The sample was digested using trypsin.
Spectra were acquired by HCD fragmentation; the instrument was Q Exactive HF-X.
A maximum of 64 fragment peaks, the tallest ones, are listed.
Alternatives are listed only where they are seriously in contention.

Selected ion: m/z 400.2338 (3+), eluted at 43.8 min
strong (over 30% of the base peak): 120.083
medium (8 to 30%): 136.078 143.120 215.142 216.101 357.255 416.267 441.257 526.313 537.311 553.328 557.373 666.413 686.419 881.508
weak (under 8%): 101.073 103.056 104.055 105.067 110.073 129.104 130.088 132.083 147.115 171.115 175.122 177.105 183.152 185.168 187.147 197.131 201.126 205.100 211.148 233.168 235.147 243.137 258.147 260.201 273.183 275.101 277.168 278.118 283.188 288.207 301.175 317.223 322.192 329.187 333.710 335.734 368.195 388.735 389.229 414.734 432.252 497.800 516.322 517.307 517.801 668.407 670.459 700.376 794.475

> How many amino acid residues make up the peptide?
Its length is 10 residues.

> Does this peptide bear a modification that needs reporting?
Nope.

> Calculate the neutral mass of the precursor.
Result 1197.680 Da; calc: (m/z − 1.00728) × 3.

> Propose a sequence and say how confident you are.
FGLSQLHQLR
Conf.: almost certain

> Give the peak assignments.
175.12 (y1), 288.21 (y2), 416.27 (y3), 553.33 (y4), 277.17 (y4 2+), 666.41 (y5), 333.71 (y5 2+), 794.48 (y6), 881.51 (y7), 441.26 (y7 2+), 497.80 (y8 2+), 526.31 (y9 2+), 205.10 (b2), 389.23 (y6-NH3 2+), 432.25 (y7-H2O 2+), 517.31 (y9-H2O 2+), 517.80 (y9-NH3 2+), 177.11 (a2), 143.12 (int GL-CO), 171.12 (int GL), 201.13 (int LS), 216.10 (int SQ), 258.15 (int GLS), 329.19 (int LSQ), 101.07 (Q immonium), 110.07 (H immonium), 120.08 (F immonium)